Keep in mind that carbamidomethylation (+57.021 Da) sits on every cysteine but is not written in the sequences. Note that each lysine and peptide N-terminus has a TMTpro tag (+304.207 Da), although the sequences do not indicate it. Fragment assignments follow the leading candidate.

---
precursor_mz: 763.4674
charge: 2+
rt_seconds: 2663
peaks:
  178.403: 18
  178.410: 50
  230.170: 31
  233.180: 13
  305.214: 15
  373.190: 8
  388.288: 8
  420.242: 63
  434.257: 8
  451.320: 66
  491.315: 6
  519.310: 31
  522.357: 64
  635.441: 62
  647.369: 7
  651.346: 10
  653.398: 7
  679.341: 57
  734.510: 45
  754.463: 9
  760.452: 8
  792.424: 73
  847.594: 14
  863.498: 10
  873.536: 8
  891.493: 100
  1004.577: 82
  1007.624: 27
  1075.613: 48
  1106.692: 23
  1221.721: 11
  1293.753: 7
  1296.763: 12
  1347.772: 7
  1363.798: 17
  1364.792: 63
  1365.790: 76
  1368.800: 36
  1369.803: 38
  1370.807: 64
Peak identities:
y1: 451.320
y2: 522.357
y3: 635.441
y4: 734.510
y5: 847.594
y6: 1007.624
y7: 1106.692
b1: 420.242
b2: 519.310
b3: 679.341
b4: 792.424
b5: 891.493
b6: 1004.577
b7: 1075.613
a2: 491.315
a3: 651.346
a5: 863.498
precursor-H2O++: 754.463
int VCI: 373.190
cleaved tag: 305.214
First choice: DVCIVLAK (0.99)
PTMs: only the fixed ones; Elemental formula: C56[13C]14H122N12[15N]4O18S; Monoisotopic mass: 1524.9195 Da; Mass error: +0.5 ppm; Explained intensity: 62%; Protein match: Charged multivesicular body protein 3 (CHMP3, Q9Y3E7); Protein positions: 58-65; Precursor neutral mass: 1524.920 Da; Order not shown by the fragments: none

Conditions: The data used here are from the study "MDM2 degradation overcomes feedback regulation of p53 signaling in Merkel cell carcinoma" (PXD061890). The sample was taken from Homo sapiens. The peptides result from digestion with trypsin. Peptides were fragmented with HCD and the spectra were recorded on Orbitrap Fusion Lumos.